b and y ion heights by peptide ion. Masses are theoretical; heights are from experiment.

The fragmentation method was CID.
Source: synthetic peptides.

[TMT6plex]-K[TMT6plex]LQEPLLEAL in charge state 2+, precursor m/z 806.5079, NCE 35
705.442 = 100% b8++
740.961 = 77% b9++
640.921 = 42% b7++
584.379 = 32% b6++
957.613 = 17% b4
527.837 = 6% b5++
655.403 = 6% y6
828.571 = 4% b3
1167.750 = 4% b6
1280.834 = 3% b7
587.428 = 2% b1
700.512 = 2% b2

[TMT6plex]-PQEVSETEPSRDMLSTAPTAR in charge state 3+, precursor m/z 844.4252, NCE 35
701.859 = 100% y13++
816.457 = 85% y8
1129.557 = 61% b8
792.889 = 52% b12++
1044.510 = 52% b17++
1179.078 = 42% b20++
899.467 = 39% b6
947.498 = 37% y9
974.476 = 37% y18++
1000.515 = 36% b7
584.324 = 33% b3
683.393 = 25% b4
703.373 = 24% y7
770.425 = 24% b5
881.425 = 19% y16++
924.941 = 18% y17++
1062.525 = 18% y10
1143.560 = 16% b19++
735.375 = 15% b11++
914.951 = 13% b14++
958.467 = 13% b15++
616.341 = 12% y6
1008.991 = 12% b16++
444.257 = 10% y4
1038.997 = 10% y19++
1103.026 = 9% y20++
515.294 = 7% y5
858.409 = 7% b13++
1402.711 = 4% y13
1531.753 = 4% y14
327.223 = 3% b1
455.282 = 3% b2
474.253 = 3% y9++
609.817 = 3% y11++
766.380 = 3% y14++
1093.036 = 3% b18++
531.766 = 1% y10++
653.333 = 1% y12++
1226.610 = 1% b9
1313.642 = 1% b10

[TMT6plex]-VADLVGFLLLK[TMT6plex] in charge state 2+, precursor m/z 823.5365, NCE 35
515.303 = 100% b3
919.618 = 86% y6
1131.770 = 84% y8
727.455 = 74% b5
376.276 = 58% y1
602.444 = 43% y3
628.387 = 43% b4
1270.797 = 35% b10
489.360 = 31% y2
784.477 = 27% b6
1044.629 = 27% b8
1018.686 = 24% y7
931.545 = 22% b7
1157.713 = 22% b9
715.528 = 20% y4
329.239 = 18% b1
862.596 = 17% y5
1317.834 = 17% y10
1246.797 = 16% y9
400.276 = 10% b2
509.847 = 6% y7++
659.421 = 6% y10++
623.902 = 3% y9++

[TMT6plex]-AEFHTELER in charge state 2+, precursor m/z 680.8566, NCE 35
647.336 = 100% y5
577.318 = 36% b3
593.801 = 33% b8++
944.468 = 23% b6
472.737 = 19% b6++
1186.594 = 19% b8
430.250 = 18% b2
417.246 = 17% y3
931.463 = 16% y7
529.279 = 15% b7++
714.377 = 10% b4
784.395 = 9% y6
546.288 = 8% y4
1060.506 = 8% y8
301.207 = 6% b1
466.235 = 6% y7++
530.757 = 6% y8++
357.692 = 5% b4++
408.216 = 5% b5++
1057.552 = 5% b7
815.425 = 4% b5
273.648 = 2% y4++
304.162 = 2% y2
324.172 = 2% y5++
392.701 = 2% y6++

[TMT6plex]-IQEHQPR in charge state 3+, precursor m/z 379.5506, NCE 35
369.211 = 100% b4++
272.172 = 73% y2
400.230 = 69% y3
433.240 = 63% b5++
600.355 = 52% b3
269.148 = 38% y4++
343.254 = 33% b1
471.313 = 24% b2
175.119 = 21% y1
537.289 = 20% y4
737.414 = 13% b4
333.670 = 8% y5++
397.699 = 6% y6++
481.766 = 5% b6++
666.332 = 4% y5

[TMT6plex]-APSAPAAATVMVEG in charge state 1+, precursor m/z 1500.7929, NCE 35
1197.650 = 100% b11
1296.718 = 94% b12
1425.761 = 93% b13
1066.609 = 76% b10
866.493 = 46% b8
967.541 = 46% b9
1200.593 = 37% y13
795.456 = 36% b7
556.329 = 28% b4
724.419 = 19% b6
945.471 = 8% y10
485.292 = 7% b3
653.382 = 2% b5
848.418 = 2% y9
1016.508 = 2% y11
777.381 = 1% y8